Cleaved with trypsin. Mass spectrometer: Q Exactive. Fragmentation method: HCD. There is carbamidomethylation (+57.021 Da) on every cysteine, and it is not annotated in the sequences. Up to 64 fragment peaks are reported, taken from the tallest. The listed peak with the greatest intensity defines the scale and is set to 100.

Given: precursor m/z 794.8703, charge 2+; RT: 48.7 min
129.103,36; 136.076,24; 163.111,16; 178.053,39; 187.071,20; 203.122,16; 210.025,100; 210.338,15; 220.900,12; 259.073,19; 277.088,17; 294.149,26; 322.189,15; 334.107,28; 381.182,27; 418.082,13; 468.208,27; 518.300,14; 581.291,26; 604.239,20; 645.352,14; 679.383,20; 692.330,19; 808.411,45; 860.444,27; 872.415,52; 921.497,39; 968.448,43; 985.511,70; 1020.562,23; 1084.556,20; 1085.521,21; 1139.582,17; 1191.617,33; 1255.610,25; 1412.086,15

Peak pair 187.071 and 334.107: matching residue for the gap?
They sit 147.036 apart, and that matches methionine (M) with oxidation (residue mass 147.035).

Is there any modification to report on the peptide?
Yes, modified as follows: oxidation on M3 and oxidation on M13.

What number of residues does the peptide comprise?
It contains 14 residues.

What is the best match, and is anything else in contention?
1. DAM[Oxidation]GNVLYQLSSM[Oxidation]K (confidence 0.99)

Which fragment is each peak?
294.149 [y2+] | 381.182 [y3+] | 468.208 [y4+] | 581.291 [y5+] | 872.415 [y7+] | 985.511 [y8+] | 1084.556 [y9+] | 1255.610 [y11+] | 187.071 [b2+] | 334.107 [b3+] | 604.239 [b6+] | 129.103 [y1-H2O+] | 645.352 [y6-CH4SO+] | 692.330 [y6-NH3+] | 518.300 [LYQL internal] | 136.076 [imm. Y]